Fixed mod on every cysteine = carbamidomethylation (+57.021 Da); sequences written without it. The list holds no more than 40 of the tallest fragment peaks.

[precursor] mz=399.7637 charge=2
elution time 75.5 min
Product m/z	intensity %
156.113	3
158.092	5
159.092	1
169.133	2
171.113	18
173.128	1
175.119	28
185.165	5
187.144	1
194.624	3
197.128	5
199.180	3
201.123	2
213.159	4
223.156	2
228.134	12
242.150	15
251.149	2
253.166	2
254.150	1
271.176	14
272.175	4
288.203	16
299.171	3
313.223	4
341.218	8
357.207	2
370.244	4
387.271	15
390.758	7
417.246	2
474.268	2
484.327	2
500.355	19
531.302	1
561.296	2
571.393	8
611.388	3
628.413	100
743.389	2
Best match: GIGALVIR - 65%; or GIGALVLR - 35%
The I/L forms fit the peaks equally well.
Precursor neutral mass: 797.513 Da
Annotation, taking the likeliest candidate:
  628.413 y6
  175.119 y1
  500.355 y4
  171.113 b2
  288.203 y2
  242.150 internal-IGA
  387.271 y3
  271.176 y2-NH3
  228.134 b3
  571.393 y5
  341.218 internal-GALV
  390.758 p-H2O++
  158.092 y1-NH3
  185.165 internal-LV-CO
  213.159 internal-LV
  370.244 y3-NH3
  299.171 b4
  611.388 y6-NH3

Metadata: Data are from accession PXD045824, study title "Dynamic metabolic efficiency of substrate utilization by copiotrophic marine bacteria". The study covers Alteromonas macleodii and Ruegeria pomeroyi DSS-3. Sample conditions: strain: DSS-3; material: cells; medium: glucose + acetate. Proteins were cut into peptides with trypsin. Which instrument? Orbitrap Fusion.